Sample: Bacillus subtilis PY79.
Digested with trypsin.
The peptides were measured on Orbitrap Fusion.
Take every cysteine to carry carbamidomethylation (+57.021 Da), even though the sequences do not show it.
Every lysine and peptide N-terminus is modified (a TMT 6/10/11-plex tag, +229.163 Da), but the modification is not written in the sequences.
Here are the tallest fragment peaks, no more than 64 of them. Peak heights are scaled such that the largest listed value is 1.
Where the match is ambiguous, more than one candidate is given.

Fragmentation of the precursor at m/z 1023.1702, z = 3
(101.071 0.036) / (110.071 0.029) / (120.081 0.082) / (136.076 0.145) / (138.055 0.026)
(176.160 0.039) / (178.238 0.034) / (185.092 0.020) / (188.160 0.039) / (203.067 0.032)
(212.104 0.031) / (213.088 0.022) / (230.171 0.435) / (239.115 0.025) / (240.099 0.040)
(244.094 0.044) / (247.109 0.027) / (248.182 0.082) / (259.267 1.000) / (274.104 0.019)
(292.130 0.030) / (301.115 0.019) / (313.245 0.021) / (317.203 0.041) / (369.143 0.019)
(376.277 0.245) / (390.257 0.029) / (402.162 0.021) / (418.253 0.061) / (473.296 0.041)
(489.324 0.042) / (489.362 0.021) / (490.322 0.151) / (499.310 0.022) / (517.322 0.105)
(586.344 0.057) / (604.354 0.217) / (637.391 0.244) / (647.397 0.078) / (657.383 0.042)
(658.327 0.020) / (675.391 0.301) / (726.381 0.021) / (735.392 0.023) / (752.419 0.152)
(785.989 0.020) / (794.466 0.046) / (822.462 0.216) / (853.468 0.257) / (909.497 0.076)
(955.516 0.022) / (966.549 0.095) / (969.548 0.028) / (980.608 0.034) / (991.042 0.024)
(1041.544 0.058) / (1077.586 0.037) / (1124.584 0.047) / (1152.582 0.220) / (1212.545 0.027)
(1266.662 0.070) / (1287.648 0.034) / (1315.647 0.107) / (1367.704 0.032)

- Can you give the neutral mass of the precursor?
  By the relation M = (m/z − 1.00728) × 3, M is 3066.489 Da.

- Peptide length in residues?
  Number of residues: 23.

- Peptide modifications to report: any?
  No.

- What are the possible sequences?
    STVSAFSDQYQQETGDQLTDFNK (secure)

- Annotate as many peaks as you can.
  tag ion = 230.171, b5 = 675.391, y5 = 853.468, y1 = 376.277, y3 = 637.391, b9 = 1152.582, b4 = 604.354, b6 = 822.462, y4 = 752.419, y2 = 490.322, imm Y = 136.076, b10 = 1315.647, b3 = 517.322, y6 = 966.549, imm F = 120.081, a5 = 647.397, b7 = 909.497, y9 = 1266.662, b2 = 418.253, b4-H2O = 586.344, a9 = 1124.584, a6 = 794.466, internal DQ = 244.094, a3 = 489.324, b5-H2O = 657.383, y2-NH3 = 473.296, b1 = 317.203, y7-NH3 = 1077.586, imm Q = 101.071, a10 = 1287.648, y10 = 1367.704, internal SD = 203.067, internal QY = 292.130, a2 = 390.257, y4-NH3 = 735.392, b3-H2O = 499.310, internal TGDQ = 402.162, internal TGD = 274.104, internal GDQ = 301.115

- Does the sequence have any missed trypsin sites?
  None were missed.

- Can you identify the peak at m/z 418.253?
  The signal at m/z 418.253 is annotated b2: the first 2 residues (ST), charge 1+.

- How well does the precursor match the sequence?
  That is an error of +2.1 ppm, since the calculated m/z is 1023.1681.

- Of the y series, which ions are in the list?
  y1, y2, y3, y4, y5, y6, y9 and y10.